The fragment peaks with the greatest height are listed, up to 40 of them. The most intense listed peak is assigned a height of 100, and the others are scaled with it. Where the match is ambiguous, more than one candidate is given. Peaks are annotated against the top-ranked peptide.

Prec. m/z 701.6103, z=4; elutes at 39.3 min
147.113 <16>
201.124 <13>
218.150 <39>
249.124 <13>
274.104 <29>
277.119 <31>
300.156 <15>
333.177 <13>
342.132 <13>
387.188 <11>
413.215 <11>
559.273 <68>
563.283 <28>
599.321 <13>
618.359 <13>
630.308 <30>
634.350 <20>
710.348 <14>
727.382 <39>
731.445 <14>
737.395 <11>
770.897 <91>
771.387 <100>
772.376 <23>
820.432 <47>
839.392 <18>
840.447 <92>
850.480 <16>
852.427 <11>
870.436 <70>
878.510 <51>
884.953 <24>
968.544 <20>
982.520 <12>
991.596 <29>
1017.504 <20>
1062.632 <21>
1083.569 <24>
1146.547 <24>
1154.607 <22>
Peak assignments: 147.113 (y1 +K), 218.150 (y2 +A), 333.177 (y3 +D), 559.273 (y5 +PE), 630.308 (y6 +A), 840.447 (y8 +PI), 968.544 (y9 +K), 1083.569 (y10 +D), 1154.607 (y11 +A), 634.350 (y12 2+ +L), 727.382 (y14 2+ +GE), 770.897 (y15 2+ +S), 820.432 (y16 2+ +V), 884.953 (y17 2+ +E), 201.124 (y2-NH3), 599.321 (b5-H2O), 870.436 (b8-H2O), 1017.504 (b9-H2O), 1146.547 (b10-H2O), 249.124 (internal-FE-CO), 274.104 (internal-SGE), 277.119 (internal-FE), 300.156 (internal-GEL), 342.132 (internal-PED), 387.188 (internal-SGEL)
Best candidate: EPVKYGDVFEVSGELADKPIAPEDAK [0.99]
Mods: none; Formula: C126H195N29O43; Share of listed intensity explained: 68%; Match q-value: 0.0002; Measured neutral mass: 2802.412 Da; Order taken from the database: E1-F9, G13-E14, P19-I20, P22-E23

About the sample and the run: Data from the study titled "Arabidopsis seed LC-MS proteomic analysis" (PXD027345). The sample comes from Arabidopsis thaliana. Experimental condition: strain: Columbia-0; material: germinating seeds; genotype: wild type; extract: total protein, chloroform/methanol precipitation, tryptic digest. Digestion was done with trypsin. The fragmentation method was HCD, and the measurements were made on Q Exactive HF.